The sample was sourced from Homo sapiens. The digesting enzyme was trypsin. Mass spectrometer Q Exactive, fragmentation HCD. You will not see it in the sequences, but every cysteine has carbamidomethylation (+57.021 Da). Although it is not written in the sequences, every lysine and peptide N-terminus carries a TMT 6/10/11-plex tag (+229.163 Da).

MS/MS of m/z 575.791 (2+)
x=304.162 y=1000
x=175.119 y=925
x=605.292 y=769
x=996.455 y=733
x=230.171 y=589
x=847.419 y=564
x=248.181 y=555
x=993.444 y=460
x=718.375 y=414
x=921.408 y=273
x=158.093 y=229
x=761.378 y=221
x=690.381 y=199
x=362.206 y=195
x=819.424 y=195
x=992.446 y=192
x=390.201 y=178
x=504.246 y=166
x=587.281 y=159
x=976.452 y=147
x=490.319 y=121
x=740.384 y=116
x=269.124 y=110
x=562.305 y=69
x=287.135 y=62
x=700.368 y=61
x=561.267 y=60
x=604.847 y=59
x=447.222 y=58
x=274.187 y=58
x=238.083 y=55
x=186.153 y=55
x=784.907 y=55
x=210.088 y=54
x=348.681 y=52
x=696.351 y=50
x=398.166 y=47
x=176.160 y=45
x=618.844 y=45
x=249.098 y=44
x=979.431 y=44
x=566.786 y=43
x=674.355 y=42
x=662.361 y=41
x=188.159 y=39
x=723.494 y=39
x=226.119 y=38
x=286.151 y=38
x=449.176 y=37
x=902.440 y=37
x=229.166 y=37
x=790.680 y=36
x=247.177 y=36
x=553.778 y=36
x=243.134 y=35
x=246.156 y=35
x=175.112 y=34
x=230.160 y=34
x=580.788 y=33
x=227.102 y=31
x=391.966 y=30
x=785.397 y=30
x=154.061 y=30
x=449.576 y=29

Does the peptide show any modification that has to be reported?
None.

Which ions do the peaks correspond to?
- y1-NH3+, 158.093
- y1+, 175.119
- intact tag, 230.171
- int(LE), 243.134
- y2-H2O+, 286.151
- y2-NH3+, 287.135
- y2+, 304.162
- a1+, 362.206
- b1+, 390.201
- b2+, 447.222
- b3+, 504.246
- prec-H2O++, 566.786
- b4-H2O+, 587.281
- b4+, 605.292
- a5+, 690.381
- b5-H2O+, 700.368
- b5+, 718.375
- y7+, 761.378
- a6+, 819.424
- b6+, 847.419

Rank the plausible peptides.
1. CGGTLEER (99%)

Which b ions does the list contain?
b1, b2, b3, b4, b5 and b6.

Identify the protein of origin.
Splicing factor 3A subunit 3 (SF3A3, Q12874), residues 274 to 281.

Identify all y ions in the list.
y1, y2 and y7.

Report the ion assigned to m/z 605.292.
m/z 605.292 represents b4+, namely the first 4 residues (CGGT), charge 1+.